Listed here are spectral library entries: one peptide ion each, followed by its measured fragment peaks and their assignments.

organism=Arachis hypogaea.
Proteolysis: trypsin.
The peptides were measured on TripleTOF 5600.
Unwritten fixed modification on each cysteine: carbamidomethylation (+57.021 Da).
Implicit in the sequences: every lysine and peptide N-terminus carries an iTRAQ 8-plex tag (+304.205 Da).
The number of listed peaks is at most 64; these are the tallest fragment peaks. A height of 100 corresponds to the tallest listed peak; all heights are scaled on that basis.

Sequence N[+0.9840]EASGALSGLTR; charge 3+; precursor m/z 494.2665
-----
110.071/71
136.076/80
138.037/33
141.092/16
141.104/14
142.088/14
143.101/26
143.111/14
145.099/26
147.111/22
153.107/51
159.104/21
160.088/17
161.110/16
163.108/26
175.119/23 [y1]
201.124/15
201.180/100
203.185/52
205.192/17
219.193/42
221.193/25
305.207/34
322.241/17
323.214/12
323.227/31
373.198/15
376.253/14
388.239/12
388.277/15
404.282/12
406.250/14
418.285/14
419.254/16
420.236/60 [b1]
420.253/38
433.276/23
434.247/20
446.267/27 [y4]
451.325/72
491.275/13
508.332/13
519.323/12
533.312/53 [y5]
534.302/12
548.299/11
548.378/12
549.285/27 [b2]
549.311/28
560.300/15
578.308/15
590.379/16
619.416/14
620.316/12 [b3]
635.364/13
646.396/48 [y6]
689.348/11 [b4-H2O]
717.478/17
733.432/12
736.356/13
764.365/20 [b5]
774.423/12
820.428/12
835.422/19 [b6]
-----
How sure: 98%